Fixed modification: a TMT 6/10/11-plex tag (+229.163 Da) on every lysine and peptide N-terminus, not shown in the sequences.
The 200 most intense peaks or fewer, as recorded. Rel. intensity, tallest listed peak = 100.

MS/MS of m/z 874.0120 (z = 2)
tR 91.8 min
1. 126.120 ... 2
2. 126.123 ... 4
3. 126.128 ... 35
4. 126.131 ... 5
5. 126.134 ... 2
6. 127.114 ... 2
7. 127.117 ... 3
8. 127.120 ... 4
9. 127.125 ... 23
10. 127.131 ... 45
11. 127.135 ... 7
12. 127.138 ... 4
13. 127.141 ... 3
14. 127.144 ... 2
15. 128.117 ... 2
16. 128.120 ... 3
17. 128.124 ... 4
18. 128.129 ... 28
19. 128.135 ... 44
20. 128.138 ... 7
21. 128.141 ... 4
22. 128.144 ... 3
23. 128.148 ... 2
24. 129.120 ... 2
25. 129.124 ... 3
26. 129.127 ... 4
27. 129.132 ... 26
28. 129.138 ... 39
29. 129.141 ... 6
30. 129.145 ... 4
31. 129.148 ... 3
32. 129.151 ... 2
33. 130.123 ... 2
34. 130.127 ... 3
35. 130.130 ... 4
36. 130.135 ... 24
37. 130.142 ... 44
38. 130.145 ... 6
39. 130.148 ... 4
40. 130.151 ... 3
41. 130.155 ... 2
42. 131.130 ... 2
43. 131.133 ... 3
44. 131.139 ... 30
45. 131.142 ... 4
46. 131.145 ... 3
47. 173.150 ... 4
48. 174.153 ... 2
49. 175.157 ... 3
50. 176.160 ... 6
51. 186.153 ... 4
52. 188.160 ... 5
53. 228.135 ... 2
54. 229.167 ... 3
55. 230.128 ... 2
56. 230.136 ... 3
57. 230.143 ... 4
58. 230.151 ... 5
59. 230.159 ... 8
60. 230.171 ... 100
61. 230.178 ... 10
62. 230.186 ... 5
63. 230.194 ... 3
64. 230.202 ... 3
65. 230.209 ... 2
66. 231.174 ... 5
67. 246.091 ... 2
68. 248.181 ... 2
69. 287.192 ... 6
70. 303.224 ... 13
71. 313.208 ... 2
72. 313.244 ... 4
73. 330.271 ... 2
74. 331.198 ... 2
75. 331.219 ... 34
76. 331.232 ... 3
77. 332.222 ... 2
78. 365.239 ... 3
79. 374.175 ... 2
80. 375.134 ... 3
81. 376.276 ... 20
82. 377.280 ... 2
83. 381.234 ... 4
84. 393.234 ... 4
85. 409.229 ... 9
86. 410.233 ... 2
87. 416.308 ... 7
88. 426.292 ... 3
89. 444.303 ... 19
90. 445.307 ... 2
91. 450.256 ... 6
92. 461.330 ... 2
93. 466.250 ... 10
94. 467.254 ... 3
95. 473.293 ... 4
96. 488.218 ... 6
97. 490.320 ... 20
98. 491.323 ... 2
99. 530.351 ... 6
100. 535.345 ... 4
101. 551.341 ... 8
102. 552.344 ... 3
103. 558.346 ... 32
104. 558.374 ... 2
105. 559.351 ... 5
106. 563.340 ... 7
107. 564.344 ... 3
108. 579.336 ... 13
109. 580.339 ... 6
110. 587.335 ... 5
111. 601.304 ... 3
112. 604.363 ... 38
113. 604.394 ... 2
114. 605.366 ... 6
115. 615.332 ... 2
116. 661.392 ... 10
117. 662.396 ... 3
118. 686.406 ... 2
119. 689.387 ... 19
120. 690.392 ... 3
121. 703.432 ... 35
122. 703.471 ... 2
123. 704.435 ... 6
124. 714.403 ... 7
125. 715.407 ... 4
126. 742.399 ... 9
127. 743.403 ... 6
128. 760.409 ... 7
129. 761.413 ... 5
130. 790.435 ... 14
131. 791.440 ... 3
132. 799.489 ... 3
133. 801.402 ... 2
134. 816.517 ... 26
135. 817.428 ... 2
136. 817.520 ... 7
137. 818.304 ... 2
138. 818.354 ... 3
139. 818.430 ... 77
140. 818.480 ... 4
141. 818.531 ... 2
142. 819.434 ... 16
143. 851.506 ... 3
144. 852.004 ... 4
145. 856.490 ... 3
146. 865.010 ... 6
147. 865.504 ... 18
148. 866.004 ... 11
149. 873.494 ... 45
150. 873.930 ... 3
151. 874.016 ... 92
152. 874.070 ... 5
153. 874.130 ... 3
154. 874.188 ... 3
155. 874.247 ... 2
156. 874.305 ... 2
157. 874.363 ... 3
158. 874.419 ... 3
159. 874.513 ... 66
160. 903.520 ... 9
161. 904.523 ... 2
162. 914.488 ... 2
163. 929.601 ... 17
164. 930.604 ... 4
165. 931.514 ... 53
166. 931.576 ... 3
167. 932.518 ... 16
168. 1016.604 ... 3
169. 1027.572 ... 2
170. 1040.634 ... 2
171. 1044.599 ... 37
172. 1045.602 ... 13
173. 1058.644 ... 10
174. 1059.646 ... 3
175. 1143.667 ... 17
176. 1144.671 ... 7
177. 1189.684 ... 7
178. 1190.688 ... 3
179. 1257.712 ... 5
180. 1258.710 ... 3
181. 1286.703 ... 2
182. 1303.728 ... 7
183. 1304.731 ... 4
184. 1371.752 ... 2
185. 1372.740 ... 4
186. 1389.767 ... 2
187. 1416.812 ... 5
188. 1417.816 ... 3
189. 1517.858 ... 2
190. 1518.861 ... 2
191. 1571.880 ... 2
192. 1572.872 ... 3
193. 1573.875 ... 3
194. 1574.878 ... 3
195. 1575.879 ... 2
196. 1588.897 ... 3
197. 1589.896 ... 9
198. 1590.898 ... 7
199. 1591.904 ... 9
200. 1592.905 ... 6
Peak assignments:
- reporter ion, 126.12
- reporter ion, 126.12
- reporter ion, 126.13
- reporter ion, 126.13
- reporter ion, 126.13
- reporter ion, 127.12
- reporter ion, 127.13
- reporter ion, 127.13
- reporter ion, 127.14
- reporter ion, 127.14
- reporter ion, 128.12
- reporter ion, 128.13
- reporter ion, 128.14
- reporter ion, 128.14
- reporter ion, 128.14
- reporter ion, 129.13
- reporter ion, 129.13
- reporter ion, 129.14
- reporter ion, 129.14
- reporter ion, 129.15
- reporter ion, 130.13
- reporter ion, 130.14
- reporter ion, 130.14
- reporter ion, 130.15
- reporter ion, 130.15
- reporter ion, 131.13
- reporter ion, 131.13
- reporter ion, 131.14
- reporter ion, 131.14
- reporter ion, 131.15
- LN internal, 228.14
- cleaved tag, 230.17
- NM internal, 246.09
- a1, 303.22
- b1, 331.22
- b1 isotope, 332.22
- MEI internal, 374.18
- NME internal, 375.13
- y1, 376.28
- y1 isotope, 377.28
- a2, 416.31
- b2-H2O, 426.29
- b2, 444.30
- b2 isotope, 445.31
- y2-NH3, 473.29
- LNME internal, 488.22
- y2, 490.32
- y2 isotope, 491.32
- a3, 530.35
- b3, 558.35
- b3 isotope, 559.35
- y3-NH3, 587.34
- y3, 604.36
- y3 isotope, 605.37
- a4, 661.39
- a4 isotope, 662.40
- y4-NH3, 686.41
- b4, 689.39
- b4 isotope, 690.39
- y4, 703.43
- y4 isotope, 704.44
- a5, 790.44
- a5 isotope, 791.44
- y5-NH3, 799.49
- b5-NH3, 801.40
- y5, 816.52
- y5 isotope, 817.52
- b5, 818.43
- b5 isotope, 819.43
- precursor-H2O^2+, 865.01
- precursor-NH3^2+, 865.50
- precursor-NH3^2+ isotope, 866.00
- precursor^2+, 874.02
- a6, 903.52
- a6 isotope, 904.52
- b6-NH3, 914.49
- y6, 929.60
- y6 isotope, 930.60
- b6, 931.51
- b6 isotope, 932.52
- a7, 1016.60
- b7-NH3, 1027.57
- y7-H2O, 1040.63
- b7, 1044.60
- b7 isotope, 1045.60
- y7, 1058.64
- y7 isotope, 1059.65
- b8, 1143.67
- b8 isotope, 1144.67
- y8, 1189.68
- y8 isotope, 1190.69
- b9, 1257.71
- b9 isotope, 1258.71
- y9-NH3, 1286.70
- y9, 1303.73
- y9 isotope, 1304.73
- b10, 1371.75
- y10, 1416.81
- y10 isotope, 1417.82
Peptide call: TLNMEIIVNNK [firm, 99%]
Chemical formula: C71[13C]8H137N17[15N]2O22S
Calculated mass: 1746.0115 Da
Share of listed intensity explained: 73%
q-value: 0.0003
Observed mass: 1746.009 Da
Order not shown by the fragments: none

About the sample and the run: The specimen is from Drosophila melanogaster. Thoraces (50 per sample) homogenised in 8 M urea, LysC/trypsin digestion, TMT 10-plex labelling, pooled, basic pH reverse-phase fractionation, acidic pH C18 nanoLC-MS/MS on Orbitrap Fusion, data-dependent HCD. Conditions of this sample: run type: fraction series; strain: w1118; material: thorax (skeletal muscle), male; mixed conditions: age 1 week and 8 weeks; fraction: 3. Proteins were proteolysed with trypsin. The fragmentation method was HCD, and the measurements were made on Orbitrap Fusion.